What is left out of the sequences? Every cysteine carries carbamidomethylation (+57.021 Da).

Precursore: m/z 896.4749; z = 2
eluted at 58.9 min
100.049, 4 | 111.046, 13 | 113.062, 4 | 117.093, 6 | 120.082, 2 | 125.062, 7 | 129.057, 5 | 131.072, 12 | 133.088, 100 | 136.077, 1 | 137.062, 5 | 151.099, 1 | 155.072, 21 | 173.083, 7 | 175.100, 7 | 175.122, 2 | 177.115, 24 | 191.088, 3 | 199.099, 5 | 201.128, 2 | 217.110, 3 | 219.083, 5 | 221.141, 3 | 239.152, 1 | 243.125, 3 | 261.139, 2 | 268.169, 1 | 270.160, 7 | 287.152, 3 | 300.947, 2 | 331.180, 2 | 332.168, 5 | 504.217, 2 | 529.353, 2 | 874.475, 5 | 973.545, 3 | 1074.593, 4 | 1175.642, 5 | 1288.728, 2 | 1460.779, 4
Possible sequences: {"M[Oxidation]ALGDLTTVTEDLQIR": "probable, 90%"}
PTMs: oxidation on M1
Theoretical neutral mass: 1790.9084 Da
Mass error: +15.0 ppm
Backbone bonds with an ion: 9 of 15
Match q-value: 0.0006
Order taken from the database: M1-A2, G4-D5, T10-D12, L13-I15
Ion assignments: 175.122 [y1]; 529.353 [y4]; 874.475 [y7]; 973.545 [y8]; 1074.593 [y9]; 1175.642 [y10]; 1288.728 [y11]; 1460.779 [y13]; 219.083 [b2]; 332.168 [b3]; 504.217 [b5]; 268.169 [b3-CH4SO]; 191.088 [a2]

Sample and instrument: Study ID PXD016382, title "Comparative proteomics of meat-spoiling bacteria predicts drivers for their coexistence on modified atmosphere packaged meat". Five meat-spoiling bacteria (Brochothrix thermosphacta and four lactic acid bacteria of the genera Carnobacterium and Leuconostoc) were grown in a meat simulation medium under constant aeration with air, 100% N2, 30% CO2/70% O2 or 30% CO2/70% N2. The study asks how oxygen and carbon dioxide reshape each species' proteome, using label-free quantitative proteomics of exponential-phase cells from triplicate cultures. The sample: material: bacterial cells; medium: meat simulation medium; time: exponential growth phase. Proteolysis: trypsin. Mass spectrometer: Q Exactive HF-X. Fragmentation method: HCD.